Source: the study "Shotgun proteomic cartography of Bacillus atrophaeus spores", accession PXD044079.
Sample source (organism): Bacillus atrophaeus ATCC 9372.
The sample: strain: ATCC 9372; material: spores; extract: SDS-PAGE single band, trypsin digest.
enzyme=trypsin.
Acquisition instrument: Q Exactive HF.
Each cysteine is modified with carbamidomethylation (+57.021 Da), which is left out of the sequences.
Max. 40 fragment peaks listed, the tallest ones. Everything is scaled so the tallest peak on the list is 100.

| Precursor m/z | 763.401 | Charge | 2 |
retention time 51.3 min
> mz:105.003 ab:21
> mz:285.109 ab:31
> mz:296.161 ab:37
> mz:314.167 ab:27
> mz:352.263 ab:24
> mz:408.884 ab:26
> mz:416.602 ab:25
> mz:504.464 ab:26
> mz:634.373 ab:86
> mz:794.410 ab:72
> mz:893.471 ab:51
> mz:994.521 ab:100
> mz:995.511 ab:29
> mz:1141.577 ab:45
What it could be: {"ELAAFTVCPPHKR": "99%"}
Modifications: only the fixed ones
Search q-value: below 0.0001
Species: Bacillus atrophaeus
Neutral mass: 1524.787 Da
Residues whose order the peaks leave open: E1-A3, P9-R13
Interpreted peaks: b3-H2O (296.161) | b3 (314.167) | y5 (634.373) | y6 (794.410) | y7 (893.471) | y8 (994.521) | y9 (1141.577)